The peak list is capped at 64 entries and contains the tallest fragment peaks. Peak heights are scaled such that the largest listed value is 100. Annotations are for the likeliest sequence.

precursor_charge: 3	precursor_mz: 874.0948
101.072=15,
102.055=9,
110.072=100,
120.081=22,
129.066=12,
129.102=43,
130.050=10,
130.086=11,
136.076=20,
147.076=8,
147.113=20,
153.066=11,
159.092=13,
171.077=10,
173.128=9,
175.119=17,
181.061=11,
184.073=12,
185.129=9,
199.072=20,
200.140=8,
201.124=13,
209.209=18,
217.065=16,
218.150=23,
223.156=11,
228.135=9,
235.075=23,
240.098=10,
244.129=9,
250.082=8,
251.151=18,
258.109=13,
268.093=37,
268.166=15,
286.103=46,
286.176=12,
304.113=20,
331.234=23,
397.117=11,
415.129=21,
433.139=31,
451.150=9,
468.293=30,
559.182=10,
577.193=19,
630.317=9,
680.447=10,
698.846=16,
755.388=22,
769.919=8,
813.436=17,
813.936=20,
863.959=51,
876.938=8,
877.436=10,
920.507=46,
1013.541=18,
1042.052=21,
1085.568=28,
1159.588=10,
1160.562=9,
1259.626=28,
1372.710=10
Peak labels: 147.11 -> y1; 218.15 -> y2; 331.23 -> y3; 468.29 -> y4; 680.45 -> y6; 769.92 -> y14++; 813.44 -> y15++; 863.96 -> y16++; 920.51 -> y17++; 1013.54 -> y18++; 1042.05 -> y19++; 1085.57 -> y20++; 130.05 -> b1; 304.11 -> b3; 451.15 -> b4; 129.10 -> y1-H2O; 130.09 -> y1-NH3; 200.14 -> y2-H2O; 201.12 -> y2-NH3; 199.07 -> b2-H2O; 286.10 -> b3-H2O; 433.14 -> b4-H2O; 577.19 -> b6-H2O; 102.06 -> a1; 185.13 -> internal-IA; 217.07 -> internal-SM[Oxidation]-H2O; 223.16 -> internal-HI-CO; 228.14 -> internal-NI; 235.08 -> internal-SM[Oxidation]; 251.15 -> internal-HI; 110.07 -> Imm-H; 159.09 -> Imm-W; 813.94 -> y15++ M+1
Hits:
1. [Acetyl]-SSSM[Oxidation]SGWLTSSNISGREDLVHIAK, almost certain, 99%
Modifications: acetylation on the N-terminus and oxidation on M4
Calculated mass: 2619.2599 Da
Order not fixed by the main ion series: S11-D18, L19-V20

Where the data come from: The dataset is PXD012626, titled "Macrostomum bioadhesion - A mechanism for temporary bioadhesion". The biological source of the sample is Macrostomum lignano. Conditions of this sample: strain: DV1. Proteolytic enzyme: trypsin. Peptides were fragmented with HCD and the spectra were recorded on Q Exactive.